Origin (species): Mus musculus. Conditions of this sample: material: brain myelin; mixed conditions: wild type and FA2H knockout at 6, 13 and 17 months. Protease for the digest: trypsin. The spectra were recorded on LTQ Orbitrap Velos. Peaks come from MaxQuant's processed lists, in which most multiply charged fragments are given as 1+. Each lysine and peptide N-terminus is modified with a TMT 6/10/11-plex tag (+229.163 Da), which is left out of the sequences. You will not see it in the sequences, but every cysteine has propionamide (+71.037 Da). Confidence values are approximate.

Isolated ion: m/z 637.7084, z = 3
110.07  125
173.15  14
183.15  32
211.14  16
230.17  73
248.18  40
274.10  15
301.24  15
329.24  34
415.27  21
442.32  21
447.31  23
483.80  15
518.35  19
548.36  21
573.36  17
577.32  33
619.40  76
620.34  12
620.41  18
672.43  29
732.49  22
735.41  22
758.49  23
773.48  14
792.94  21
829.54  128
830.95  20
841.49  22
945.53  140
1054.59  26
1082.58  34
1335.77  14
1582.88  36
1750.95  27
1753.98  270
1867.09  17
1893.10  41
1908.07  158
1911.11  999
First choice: VIMVTGDHPITAKA
Reliability: 99%
Close rivals: none in contention
Calculated monoisotopic mass: 1910.1065 Da
Mass error: -1.6 ppm
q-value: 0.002
Neutral mass: 1910.103 Da
Specificity: one end was not made by the enzyme
Stretches of unproven order: G6-D7, K13-A14
Annotation: 1911.11 = prec, 945.53 = b7, 829.54 = y6, 110.07 = immonium H, 619.40 = y4, 230.17 = cleaved tag, 1582.88 = y13, 329.24 = b1, 1082.58 = b8, 672.43 = b4, 1054.59 = a8, 447.31 = y2, 732.49 = y5, 735.41 = y12²⁺, 415.27 = y6²⁺, 442.32 = b2, 518.35 = y3, 573.36 = b3, 483.80 = y7²⁺, 274.10 = int. TGD, 301.24 = a1, 773.48 = b5, 620.34 = y10²⁺